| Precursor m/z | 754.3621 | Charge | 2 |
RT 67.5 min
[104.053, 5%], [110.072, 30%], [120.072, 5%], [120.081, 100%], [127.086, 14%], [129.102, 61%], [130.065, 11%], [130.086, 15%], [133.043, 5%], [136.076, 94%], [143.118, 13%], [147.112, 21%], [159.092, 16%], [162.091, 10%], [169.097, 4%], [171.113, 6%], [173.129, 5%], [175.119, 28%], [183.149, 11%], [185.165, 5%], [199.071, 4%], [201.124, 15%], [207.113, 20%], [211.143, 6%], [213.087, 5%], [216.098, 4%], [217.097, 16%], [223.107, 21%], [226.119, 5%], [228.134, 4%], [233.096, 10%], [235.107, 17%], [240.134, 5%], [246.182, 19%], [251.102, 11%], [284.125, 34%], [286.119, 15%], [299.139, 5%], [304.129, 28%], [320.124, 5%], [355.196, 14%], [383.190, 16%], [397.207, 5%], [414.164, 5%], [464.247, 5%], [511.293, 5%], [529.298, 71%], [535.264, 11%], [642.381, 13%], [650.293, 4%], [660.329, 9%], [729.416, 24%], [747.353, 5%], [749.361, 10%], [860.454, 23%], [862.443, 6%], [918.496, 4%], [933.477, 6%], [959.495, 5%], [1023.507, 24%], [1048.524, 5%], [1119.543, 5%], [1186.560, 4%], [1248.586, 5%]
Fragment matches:
147.112 → y1+ +K
246.182 → y2+ +V
529.298 → y5+ +PAD
642.381 → y6+ +L
729.416 → y7+ +S
860.454 → y8+ +M
1023.507 → y9+ +Y
235.107 → b2+ +FS
129.102 → y1-H2O+
130.086 → y1-NH3+
511.293 → y5-H2O+
217.097 → b2-H2O+
304.129 → b3-H2O+
207.113 → a2+
169.097 → int. PA
173.129 → int. SL-CO
183.149 → int. LP-CO
201.124 → int. SL
211.143 → int. LP
223.107 → int. SY-CO
251.102 → int. SY
284.125 → int. PAD
383.190 → int. PADV
397.207 → int. LPAD
414.164 → int. SYY
104.053 → imm. M
120.081 → imm. F
136.076 → imm. Y
Sequence: FSSYYMSLPADVK (99%)
Modified residues: none | Elemental formula: C70H102N14O21S | Precursor error: +2.1 ppm | Protein's organism: Dreissena polymorpha | Observed mass: 1506.710 Da | Order not shown by the fragments: F1-S2, S3-Y4, P9-D11

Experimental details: Derived from Dreissena polymorpha. Cleaved with trypsin. Tandem mass spectra were obtained on Q Exactive.